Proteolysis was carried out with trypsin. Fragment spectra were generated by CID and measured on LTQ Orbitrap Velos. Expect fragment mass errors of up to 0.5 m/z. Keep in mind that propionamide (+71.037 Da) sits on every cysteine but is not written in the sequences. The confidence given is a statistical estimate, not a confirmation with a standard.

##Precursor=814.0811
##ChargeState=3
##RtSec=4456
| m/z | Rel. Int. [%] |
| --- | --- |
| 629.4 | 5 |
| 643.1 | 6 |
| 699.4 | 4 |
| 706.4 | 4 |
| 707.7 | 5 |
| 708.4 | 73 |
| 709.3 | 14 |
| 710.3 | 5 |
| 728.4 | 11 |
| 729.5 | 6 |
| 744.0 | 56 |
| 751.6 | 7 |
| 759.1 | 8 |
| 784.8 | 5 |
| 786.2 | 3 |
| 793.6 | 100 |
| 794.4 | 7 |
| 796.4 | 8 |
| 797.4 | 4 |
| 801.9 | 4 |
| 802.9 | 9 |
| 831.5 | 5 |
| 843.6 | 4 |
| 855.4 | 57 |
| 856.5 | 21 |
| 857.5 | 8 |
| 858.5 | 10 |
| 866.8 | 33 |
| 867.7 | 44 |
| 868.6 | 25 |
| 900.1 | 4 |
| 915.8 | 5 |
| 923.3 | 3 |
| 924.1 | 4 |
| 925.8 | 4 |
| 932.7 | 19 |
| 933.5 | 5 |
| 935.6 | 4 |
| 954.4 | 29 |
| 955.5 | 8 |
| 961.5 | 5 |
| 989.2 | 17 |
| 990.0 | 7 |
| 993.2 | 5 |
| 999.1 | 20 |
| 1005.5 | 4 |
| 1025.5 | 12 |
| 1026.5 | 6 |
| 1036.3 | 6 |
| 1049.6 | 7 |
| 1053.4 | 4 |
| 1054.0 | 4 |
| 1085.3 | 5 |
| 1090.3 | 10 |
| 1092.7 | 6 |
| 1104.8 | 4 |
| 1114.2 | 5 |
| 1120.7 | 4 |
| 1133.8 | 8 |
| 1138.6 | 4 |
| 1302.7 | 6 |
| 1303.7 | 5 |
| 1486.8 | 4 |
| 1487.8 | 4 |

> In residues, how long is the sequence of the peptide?
Residue count: 23.

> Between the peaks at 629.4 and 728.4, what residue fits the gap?
Measured gap 99.0 versus residue mass 99.1: a match to valine (V).

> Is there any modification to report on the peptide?
Negative.

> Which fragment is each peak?
855.4: y7, 954.4: y8 +V, 1025.5: y9 +A, 1138.6: y10 +I, 629.4: b6, 728.4: b7 +V, 1302.7: b13, 1486.8: b15 +IA, 744.0: b15 2+, 793.6: b16 2+ +V, 866.8: b17 2+ +F, 708.4: y6 or b14 2+, 729.5: b7 isotope, 856.5: y7 isotope, 955.5: y8 isotope, 1026.5: y9 isotope, 1303.7: b13 isotope, 1487.8: b15 isotope

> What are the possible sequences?
* VTAPLFVEGETSAIAVFPSSDFR - 99%